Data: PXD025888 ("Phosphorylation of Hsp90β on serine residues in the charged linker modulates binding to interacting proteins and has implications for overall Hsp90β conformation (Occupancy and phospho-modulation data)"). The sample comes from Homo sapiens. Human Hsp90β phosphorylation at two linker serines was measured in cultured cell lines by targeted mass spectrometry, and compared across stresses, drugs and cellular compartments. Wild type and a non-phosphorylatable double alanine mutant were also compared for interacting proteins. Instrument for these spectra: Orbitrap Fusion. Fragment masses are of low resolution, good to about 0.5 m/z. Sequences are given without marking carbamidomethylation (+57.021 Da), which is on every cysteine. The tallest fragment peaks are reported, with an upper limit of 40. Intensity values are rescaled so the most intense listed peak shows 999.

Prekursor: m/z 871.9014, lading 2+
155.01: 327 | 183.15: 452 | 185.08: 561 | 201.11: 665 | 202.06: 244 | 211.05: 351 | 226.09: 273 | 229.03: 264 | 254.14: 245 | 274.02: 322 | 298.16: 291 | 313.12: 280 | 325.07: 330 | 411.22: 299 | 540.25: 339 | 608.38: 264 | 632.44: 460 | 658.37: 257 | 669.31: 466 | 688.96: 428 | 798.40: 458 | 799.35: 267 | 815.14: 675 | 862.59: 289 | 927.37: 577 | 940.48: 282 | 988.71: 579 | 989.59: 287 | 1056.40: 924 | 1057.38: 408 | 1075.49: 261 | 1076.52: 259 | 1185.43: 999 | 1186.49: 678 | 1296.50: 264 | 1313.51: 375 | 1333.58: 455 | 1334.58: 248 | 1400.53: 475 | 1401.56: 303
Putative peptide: EVNSQEEEEEELLR[Label:13C(6)15N(4)], 99%
PTMs: a heavy SILAC label on R14; Chemical formula: C64[13C]6H113N15[15N]4O32; Bonds covered: 12 of 13; Protein match: BRCA1-A complex subunit RAP80 (UIMC1, Q96RL1); Residues: 98-111; Taxon: Homo sapiens; Neutral mass: 1741.788 Da; Residues whose order the peaks leave open: E1-V2
Assignments: 1185.43 y_9; 1056.40 y_8; 1186.49 y_9 isotope; 201.11 a_2; 927.37 y_7; 185.08 y_1; 1400.53 y_11; 669.31 y_5; 798.40 y_6; 1057.38 y_8 isotope; 1313.51 y_10; 211.05 b_2-H2O; 540.25 y_4; 325.07 b_3-H2O; 1401.56 y_11 isotope; 411.22 y_3; 298.16 y_2; 862.59 p-H2O²⁺; 799.35 y_6 isotope; 229.03 b_2; 1296.50 y_10-NH3